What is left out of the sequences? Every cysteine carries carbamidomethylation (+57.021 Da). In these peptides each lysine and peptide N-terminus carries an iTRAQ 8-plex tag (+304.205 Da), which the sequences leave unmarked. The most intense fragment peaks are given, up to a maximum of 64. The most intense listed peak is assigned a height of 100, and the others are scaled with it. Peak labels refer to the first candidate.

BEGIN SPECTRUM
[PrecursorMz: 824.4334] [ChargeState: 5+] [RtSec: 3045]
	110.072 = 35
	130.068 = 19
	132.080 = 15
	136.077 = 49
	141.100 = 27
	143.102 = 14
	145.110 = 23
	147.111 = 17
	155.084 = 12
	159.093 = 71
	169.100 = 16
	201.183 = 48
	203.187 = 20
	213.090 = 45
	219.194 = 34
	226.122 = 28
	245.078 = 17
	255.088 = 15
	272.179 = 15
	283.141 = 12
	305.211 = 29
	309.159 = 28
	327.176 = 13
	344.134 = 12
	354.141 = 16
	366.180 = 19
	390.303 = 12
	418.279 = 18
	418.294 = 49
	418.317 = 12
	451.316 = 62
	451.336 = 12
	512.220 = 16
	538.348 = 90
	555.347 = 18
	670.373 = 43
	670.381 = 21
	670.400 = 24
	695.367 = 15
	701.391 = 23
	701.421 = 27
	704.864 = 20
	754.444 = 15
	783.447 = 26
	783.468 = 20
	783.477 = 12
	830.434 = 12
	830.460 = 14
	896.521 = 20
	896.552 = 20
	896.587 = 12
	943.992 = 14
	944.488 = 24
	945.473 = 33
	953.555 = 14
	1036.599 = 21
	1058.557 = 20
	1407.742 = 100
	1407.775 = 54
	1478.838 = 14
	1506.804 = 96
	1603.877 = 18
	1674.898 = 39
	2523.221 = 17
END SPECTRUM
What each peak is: 1407.74: b10, 1506.80: b11, 538.35: y2, 159.09: imm(W), 451.32: y1, 136.08: imm(Y), 418.29: b1, 670.37: y8-H2O 2+, 1674.90: b13, 110.07: imm(H), 945.47: y5, 305.21: cleaved tag, 701.42: y3, 944.49: b15 2+ iso1, 1036.60: b7-H2O, 670.38: b3, 896.55: b5, 783.47: b4, 1058.56: y6, 555.35: b2, 1603.88: b12, 245.08: int(DE), 354.14: int(HTD), 695.37: b10-H2O 2+, 943.99: b15 2+, 953.56: b6, 830.46: y4, 283.14: int(GPQ), 390.30: a1
Sequences that fit:
* IHDLIGTHTDVPAPDMGTGPQTMAWILDEYSK | very high
Mods: only the fixed ones; Formula: C169[13C]14H285N45[15N]2O56S2; Error: +13.5 ppm; Explained intensity: 58%; Bond coverage: 17 of 31; Protein: Glutamate dehydrogenase (GDH1, A0A142F3D2); Position in protein: 128-159; Protein's organism: Arachis hypogaea

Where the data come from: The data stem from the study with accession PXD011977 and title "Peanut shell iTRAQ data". Biological source: Arachis hypogaea. Experimental condition: run type: fraction series; material: shell; extract: high-pH reversed-phase peptide fraction; itraq channels: mixed treatment conditions. Protease: trypsin. Run on TripleTOF 5600.